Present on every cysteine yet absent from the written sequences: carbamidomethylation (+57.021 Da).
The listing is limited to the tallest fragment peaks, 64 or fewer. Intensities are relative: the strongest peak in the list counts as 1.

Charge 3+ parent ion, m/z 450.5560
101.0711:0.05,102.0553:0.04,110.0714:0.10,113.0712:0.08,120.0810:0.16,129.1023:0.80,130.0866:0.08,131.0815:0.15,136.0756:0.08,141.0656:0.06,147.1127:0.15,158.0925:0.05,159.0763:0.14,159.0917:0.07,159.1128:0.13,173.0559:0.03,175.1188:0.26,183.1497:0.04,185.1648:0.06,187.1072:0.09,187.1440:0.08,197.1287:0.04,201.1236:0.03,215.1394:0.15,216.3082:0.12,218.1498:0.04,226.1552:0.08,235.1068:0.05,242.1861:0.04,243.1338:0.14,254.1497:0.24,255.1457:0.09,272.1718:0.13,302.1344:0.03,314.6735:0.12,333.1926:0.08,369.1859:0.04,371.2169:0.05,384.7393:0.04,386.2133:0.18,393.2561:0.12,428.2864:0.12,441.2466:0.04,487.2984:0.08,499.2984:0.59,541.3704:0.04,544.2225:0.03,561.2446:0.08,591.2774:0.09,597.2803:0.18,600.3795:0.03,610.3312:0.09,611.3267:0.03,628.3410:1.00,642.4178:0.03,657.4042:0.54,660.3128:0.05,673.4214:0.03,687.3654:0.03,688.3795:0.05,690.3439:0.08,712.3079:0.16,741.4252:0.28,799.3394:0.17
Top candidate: KSCGQVVEEWK, 0.90
Modified residues: only the fixed ones
Explained intensity: 19%
Backbone bonds with an ion: 5 of 10
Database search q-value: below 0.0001
Observed mass: 1348.646 Da
Order not fixed by the main ion series: K1-Q5
Annotation:
101.0711:0.05 imm. Q,102.0553:0.04 imm. E,110.0714:0.10 ?,113.0712:0.08 ?,120.0810:0.16 ?,129.1023:0.80 y1-H2O,130.0866:0.08 y1-NH3,131.0815:0.15 ?,136.0756:0.08 ?,141.0656:0.06 ?,147.1127:0.15 y1,158.0925:0.05 ?,159.0763:0.14 ?,159.0917:0.07 imm. W,159.1128:0.13 ?,173.0559:0.03 ?,175.1188:0.26 ?,183.1497:0.04 ?,185.1648:0.06 ?,187.1072:0.09 ?,187.1440:0.08 ?,197.1287:0.04 ?,201.1236:0.03 ?,215.1394:0.15 ?,216.3082:0.12 ?,218.1498:0.04 ?,226.1552:0.08 ?,235.1068:0.05 ?,242.1861:0.04 ?,243.1338:0.14 ?,254.1497:0.24 ?,255.1457:0.09 ?,272.1718:0.13 ?,302.1344:0.03 ?,314.6735:0.12 ?,333.1926:0.08 y2,369.1859:0.04 ?,371.2169:0.05 ?,384.7393:0.04 ?,386.2133:0.18 ?,393.2561:0.12 ?,428.2864:0.12 ?,441.2466:0.04 ?,487.2984:0.08 ?,499.2984:0.59 ?,541.3704:0.04 ?,544.2225:0.03 b5-NH3,561.2446:0.08 b5,591.2774:0.09 y4,597.2803:0.18 ?,600.3795:0.03 ?,610.3312:0.09 ?,611.3267:0.03 ?,628.3410:1.00 ?,642.4178:0.03 ?,657.4042:0.54 ?,660.3128:0.05 b6,673.4214:0.03 ?,687.3654:0.03 ?,688.3795:0.05 ?,690.3439:0.08 y5,712.3079:0.16 ?,741.4252:0.28 ?,799.3394:0.17 ?

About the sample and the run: The sample material stems from Homo sapiens. Experimental condition: material: brain tissue; clinical group: idiopathic Parkinson's disease. Digestion was done with trypsin. Mass spectrometer: Q Exactive HF. Fragmentation method: HCD.